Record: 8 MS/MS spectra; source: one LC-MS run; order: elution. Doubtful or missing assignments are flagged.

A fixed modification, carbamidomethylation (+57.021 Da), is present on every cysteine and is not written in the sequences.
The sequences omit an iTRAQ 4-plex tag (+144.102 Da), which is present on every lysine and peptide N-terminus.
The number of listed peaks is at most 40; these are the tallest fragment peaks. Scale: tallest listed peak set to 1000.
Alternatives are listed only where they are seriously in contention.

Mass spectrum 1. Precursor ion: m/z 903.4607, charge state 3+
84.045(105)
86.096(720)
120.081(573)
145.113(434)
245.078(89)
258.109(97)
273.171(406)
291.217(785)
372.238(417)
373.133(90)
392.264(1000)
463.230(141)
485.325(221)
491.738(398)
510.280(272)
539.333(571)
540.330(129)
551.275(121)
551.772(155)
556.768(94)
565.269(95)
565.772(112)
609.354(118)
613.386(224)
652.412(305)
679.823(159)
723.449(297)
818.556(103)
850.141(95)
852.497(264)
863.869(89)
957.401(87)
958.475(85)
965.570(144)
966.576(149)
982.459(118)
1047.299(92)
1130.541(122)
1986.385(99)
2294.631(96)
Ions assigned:
291.217 y1
392.264 y2
539.333 y3
652.412 y4
723.449 y5
852.497 y6
965.570 y7
510.280 b3
609.354 b4
463.230 b7²⁺
982.459 b8
491.738 b8²⁺
565.269 b9²⁺
556.768 b9-NH3²⁺
245.078 internal DE
258.109 internal EQ
373.133 internal DEQ
84.045 E-H2O immonium
86.096 L/I immonium
120.081 F immonium
565.772 b9²⁺ 13C
966.576 y7 13C
Best match: LHDVNSDGFLDEQELEALFTK
Reliability: firm
Calculated mass: 2707.3585 Da
Bonds covered: 12 of 20

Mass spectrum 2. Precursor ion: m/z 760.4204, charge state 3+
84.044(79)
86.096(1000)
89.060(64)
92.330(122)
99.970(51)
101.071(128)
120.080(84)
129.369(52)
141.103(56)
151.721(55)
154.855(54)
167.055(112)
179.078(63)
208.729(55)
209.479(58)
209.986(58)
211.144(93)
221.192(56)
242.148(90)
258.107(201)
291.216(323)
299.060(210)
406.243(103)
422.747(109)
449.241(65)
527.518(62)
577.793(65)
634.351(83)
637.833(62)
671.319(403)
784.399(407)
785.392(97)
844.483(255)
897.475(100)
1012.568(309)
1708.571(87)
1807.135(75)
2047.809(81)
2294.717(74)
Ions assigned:
291.216 y1
406.243 y2
634.351 y4
844.483 y6
422.747 y6²⁺
1012.568 y8
671.319 b5
784.399 b6
897.475 b7
211.144 internal LP
242.148 internal LQ
258.107 internal QE
84.044 E-H2O immonium
86.096 L/I immonium
101.071 Q immonium
Best match: EDPANILQELPAPLLDDK
Reliability: good
Calculated mass: 2278.2300 Da
Bonds covered: 8 of 17

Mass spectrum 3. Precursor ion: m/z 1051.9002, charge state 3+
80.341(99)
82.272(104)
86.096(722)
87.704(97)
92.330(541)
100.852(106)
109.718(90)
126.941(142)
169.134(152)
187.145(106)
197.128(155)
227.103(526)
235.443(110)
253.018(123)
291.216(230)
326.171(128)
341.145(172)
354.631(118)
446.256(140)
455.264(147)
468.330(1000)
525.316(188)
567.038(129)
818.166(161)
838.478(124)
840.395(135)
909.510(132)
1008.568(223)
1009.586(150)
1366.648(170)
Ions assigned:
291.216 y1
525.316 y3
468.330 b3
909.510 b7
1008.568 b8
326.171 internal PVE
341.145 internal NPE
86.096 L/I immonium
Best match: LPIPESQVITINPELPVEEAAEDYAK
Reliability: tentative

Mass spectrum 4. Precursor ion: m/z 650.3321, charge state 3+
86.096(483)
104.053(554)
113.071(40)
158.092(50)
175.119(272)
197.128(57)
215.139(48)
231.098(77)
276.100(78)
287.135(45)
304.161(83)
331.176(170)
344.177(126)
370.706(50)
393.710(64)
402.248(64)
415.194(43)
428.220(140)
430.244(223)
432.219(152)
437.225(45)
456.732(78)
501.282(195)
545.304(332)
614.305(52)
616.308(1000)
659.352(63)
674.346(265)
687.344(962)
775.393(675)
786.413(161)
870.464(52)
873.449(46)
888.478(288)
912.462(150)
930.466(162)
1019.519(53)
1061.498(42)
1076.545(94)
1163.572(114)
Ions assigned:
175.119 y1
304.161 y2
432.219 y3
545.304 y4
674.346 y5
775.393 y6
888.478 y7
1019.519 y8
1076.545 y9
1163.572 y10
331.176 b2
430.244 b3
501.282 b4
616.308 b5
687.344 b6
786.413 b7
873.449 b8
930.466 b9
1061.498 b10
158.092 y1-NH3
287.135 y2-NH3
415.194 y3-NH3
870.464 y7-H2O
912.462 b9-H2O
402.248 a3
659.352 a6
197.128 internal LT-H2O
215.139 internal LT
231.098 internal TE
276.100 internal SGM
86.096 L/I immonium
104.053 M immonium
Best match: GEVADAVSGMLTELQER
Reliability: firm
Calculated mass: 1947.9693 Da
Bonds covered: 15 of 16

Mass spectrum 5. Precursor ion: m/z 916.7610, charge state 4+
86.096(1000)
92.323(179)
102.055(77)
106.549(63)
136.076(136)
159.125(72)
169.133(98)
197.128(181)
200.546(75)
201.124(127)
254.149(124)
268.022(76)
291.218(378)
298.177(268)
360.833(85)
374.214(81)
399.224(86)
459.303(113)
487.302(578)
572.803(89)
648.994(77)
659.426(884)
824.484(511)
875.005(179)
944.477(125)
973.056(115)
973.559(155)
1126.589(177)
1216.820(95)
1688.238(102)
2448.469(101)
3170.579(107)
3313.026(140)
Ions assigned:
291.218 y1
659.426 y5
824.484 y15²⁺
875.005 y16²⁺
973.056 y18²⁺
374.214 b2
487.302 b3
944.477 b8
1126.589 b10-H2O
459.303 a3
169.133 internal PV-CO
197.128 internal PV
201.124 internal LS
254.149 internal PGV
298.177 internal LPS
399.224 internal AVDL
86.096 L/I immonium
102.055 E immonium
136.076 Y immonium
973.559 y18²⁺ 13C
Best match: TQLPSGSELSLYDIAPVTPGVAVDLSHIPTAVK
Reliability: good
Calculated mass: 3663.0015 Da
Bonds covered: 8 of 32

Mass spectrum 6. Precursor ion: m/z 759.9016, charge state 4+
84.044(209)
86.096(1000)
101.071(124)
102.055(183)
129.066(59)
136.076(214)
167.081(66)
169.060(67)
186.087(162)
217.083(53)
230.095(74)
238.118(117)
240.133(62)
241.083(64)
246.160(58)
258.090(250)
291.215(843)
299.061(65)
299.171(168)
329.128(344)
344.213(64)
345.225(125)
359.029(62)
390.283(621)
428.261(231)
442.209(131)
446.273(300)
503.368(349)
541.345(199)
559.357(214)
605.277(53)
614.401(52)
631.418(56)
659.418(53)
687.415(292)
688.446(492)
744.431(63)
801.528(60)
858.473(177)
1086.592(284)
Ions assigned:
291.215 y1
390.283 y2
503.368 y3
688.446 y5
801.528 y6
246.160 b1
345.225 b2
446.273 b3
559.357 b4
687.415 b5
744.431 b6
858.473 b7
1086.592 b9
614.401 y4-NH3
428.261 b3-H2O
541.345 b4-H2O
659.418 a5
186.087 internal QG
217.083 internal SE
230.095 internal PC-CO
258.090 internal PC
299.171 internal LQG
329.128 internal PCA
442.209 internal PCAL
605.277 internal PCALY
84.044 E-H2O immonium
86.096 L/I immonium
101.071 Q immonium
102.055 E immonium
136.076 Y immonium
Best match: TVTLQGNLDPCALYASEEEIGQLVK
Reliability: firm
Calculated mass: 3035.5729 Da
Bonds covered: 13 of 24

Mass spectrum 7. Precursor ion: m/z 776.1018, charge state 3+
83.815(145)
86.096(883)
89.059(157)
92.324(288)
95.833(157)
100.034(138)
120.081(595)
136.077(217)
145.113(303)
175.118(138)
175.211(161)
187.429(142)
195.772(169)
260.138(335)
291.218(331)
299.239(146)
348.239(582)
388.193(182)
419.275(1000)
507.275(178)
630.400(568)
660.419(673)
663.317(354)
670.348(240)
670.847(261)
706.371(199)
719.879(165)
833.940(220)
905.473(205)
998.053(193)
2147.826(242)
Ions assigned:
291.218 y1
348.239 y2
419.275 y3
660.419 y6
630.400 y10²⁺
260.138 b1
388.193 b3
663.317 b5
670.348 b10²⁺
719.879 b11²⁺
833.940 b13²⁺
86.096 L/I immonium
120.081 F immonium
670.847 b10²⁺ 13C
Best match: DAGFQAFADKVLDAAVAGK
Reliability: firm
Calculated mass: 2325.2694 Da
Bonds covered: 10 of 18

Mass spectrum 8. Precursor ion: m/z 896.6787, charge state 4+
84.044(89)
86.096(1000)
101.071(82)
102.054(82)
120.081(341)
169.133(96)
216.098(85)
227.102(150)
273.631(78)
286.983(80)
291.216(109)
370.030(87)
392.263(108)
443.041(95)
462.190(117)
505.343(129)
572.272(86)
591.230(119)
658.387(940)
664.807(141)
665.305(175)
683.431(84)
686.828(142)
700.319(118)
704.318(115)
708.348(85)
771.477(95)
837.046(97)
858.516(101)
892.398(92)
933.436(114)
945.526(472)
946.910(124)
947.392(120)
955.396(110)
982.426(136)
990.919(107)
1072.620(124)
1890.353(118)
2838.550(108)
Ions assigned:
658.387 y6
771.477 y7
858.516 y8
945.526 y9
462.190 b3
591.230 b4
704.318 b5
955.396 b15²⁺
990.919 b16²⁺
946.910 b15-NH3²⁺
982.426 b16-NH3²⁺
84.044 E-H2O immonium
86.096 L/I immonium
101.071 Q immonium
102.054 E immonium
120.081 F immonium
Best match: SDDELLDDFFHDQSTATSQAGTLSSIPTALTR
Reliability: good
Calculated mass: 3582.7084 Da
Bonds covered: 9 of 31

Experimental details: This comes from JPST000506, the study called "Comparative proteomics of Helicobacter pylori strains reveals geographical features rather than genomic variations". Experimental condition: organism: Helicobacter pylori. The protease used was trypsin.